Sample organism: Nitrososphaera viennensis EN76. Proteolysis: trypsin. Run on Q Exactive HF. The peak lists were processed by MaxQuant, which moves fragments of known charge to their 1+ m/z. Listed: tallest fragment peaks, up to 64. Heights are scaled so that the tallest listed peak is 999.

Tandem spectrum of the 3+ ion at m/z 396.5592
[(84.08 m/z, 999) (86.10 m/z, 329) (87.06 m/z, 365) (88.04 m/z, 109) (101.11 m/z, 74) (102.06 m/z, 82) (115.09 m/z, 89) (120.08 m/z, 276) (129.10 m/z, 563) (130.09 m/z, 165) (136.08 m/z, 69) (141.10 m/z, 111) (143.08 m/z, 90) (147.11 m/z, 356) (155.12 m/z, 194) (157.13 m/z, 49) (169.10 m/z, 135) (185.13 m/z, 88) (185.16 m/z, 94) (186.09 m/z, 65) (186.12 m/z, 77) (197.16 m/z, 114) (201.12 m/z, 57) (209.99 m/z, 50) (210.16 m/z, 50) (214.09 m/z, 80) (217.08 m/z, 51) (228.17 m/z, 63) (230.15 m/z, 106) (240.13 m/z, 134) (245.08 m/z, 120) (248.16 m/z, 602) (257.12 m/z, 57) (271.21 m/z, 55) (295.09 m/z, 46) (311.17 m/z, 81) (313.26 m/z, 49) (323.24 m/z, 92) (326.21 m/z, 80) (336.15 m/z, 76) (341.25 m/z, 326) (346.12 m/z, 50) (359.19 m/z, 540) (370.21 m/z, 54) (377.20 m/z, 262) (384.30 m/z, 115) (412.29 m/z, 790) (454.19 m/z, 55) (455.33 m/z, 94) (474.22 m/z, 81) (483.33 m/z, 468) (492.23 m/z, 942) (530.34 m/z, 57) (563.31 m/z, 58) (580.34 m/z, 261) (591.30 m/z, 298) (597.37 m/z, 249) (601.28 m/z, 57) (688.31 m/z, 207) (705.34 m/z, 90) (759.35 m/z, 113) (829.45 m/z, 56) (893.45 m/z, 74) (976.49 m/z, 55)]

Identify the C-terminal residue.
Lysine, symbol K.

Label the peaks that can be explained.
y1 +K at 147.11; y2 +T at 248.16; y3 +E at 377.20; y4 +D at 492.23; y5 +V at 591.30; y6 +N at 705.34; b2 +KV at 228.17; b3 +I at 341.25; b4 +A at 412.29; b5 +A at 483.33; b6 +N at 597.37; y1-18 at 129.10; y1-17 at 130.09; y2-18 at 230.15; y3-18 at 359.19; y4-18 at 474.22; y6-17 at 688.31; y7-17 at 759.35; b2-18 at 210.16; b3-18 at 323.24; b6-17 at 580.34; a1 at 101.11; a3 at 313.26; a4 at 384.30; a5 at 455.33; AA-28 internal at 115.09; AA internal at 143.08; IA-28 internal at 157.13; IA internal at 185.13; AN internal at 186.09; DE-28 internal at 217.08; DE internal at 245.08; AAN internal at 257.12; DET internal at 346.12; IAAN internal at 370.21; immonium K-17 at 84.08; immonium L/I at 86.10; immonium N at 87.06; immonium D at 88.04; immonium E at 102.06

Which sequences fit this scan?
1. KVIAANVDETK: 0.99

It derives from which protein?
ABC uptake transporter, substrate-binding protein (NVIE_024150, A0A060HND3), residues 265 to 275.